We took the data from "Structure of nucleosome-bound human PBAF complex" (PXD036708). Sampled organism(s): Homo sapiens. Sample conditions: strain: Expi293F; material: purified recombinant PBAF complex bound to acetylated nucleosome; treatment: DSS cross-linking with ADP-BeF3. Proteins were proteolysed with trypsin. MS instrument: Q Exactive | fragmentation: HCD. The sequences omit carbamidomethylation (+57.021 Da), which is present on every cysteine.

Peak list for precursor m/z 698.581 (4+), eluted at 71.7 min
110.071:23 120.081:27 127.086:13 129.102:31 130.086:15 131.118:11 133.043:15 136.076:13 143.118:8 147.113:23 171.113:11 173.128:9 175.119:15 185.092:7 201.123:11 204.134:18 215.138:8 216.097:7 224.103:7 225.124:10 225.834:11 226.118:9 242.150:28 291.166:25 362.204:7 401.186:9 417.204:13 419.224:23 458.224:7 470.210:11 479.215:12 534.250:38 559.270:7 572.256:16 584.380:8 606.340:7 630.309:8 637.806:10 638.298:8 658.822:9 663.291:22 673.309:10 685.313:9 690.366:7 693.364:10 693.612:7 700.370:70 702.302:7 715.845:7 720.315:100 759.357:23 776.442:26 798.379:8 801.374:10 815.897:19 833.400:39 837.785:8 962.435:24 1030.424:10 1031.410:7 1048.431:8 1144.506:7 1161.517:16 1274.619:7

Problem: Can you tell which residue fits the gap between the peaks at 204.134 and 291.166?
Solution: The step is 87.032; serine (S) has residue mass 87.032 and matches it.

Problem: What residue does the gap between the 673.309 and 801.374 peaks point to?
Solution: Observed difference: 128.065. Matching residue: glutamine (Q). Residue mass: 128.059.

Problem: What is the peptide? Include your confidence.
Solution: IQSETNQCSLISNGPSLELGEN[Deamidated]GASGK (prob. 99%)

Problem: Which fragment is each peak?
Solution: 129.102 [y1-H2O], 130.086 [y1-NH3], 133.043 [Imm-C(cam)], 143.118 [internal LG-CO], 147.113 [y1], 171.113 [internal LG], 173.128 [internal SL-CO], 185.092 [internal PS], 201.123 [internal SL], 204.134 [y2], 216.097 [internal QS], 225.124 [b2-NH3], 242.150 [b2], 291.166 [y3], 362.204 [y4], 417.204 [y9++], 419.224 [y5], 458.224 [b4], 534.250 [y6], 559.270 [b5], 630.309 [y13++], 638.298 [y25++++], 658.822 [y14++], 663.291 [y7], 673.309 [b6], 702.302 [y8-H2O], 715.845 [y15++], 720.315 [y8], 759.357 [y16++], 801.374 [b7], 815.897 [y17++], 833.400 [y9], 962.435 [y10], 1030.424 [b9-H2O], 1031.410 [b9-NH3], 1048.431 [b9], 1144.506 [b10-NH3], 1161.517 [b10], 1274.619 [b11]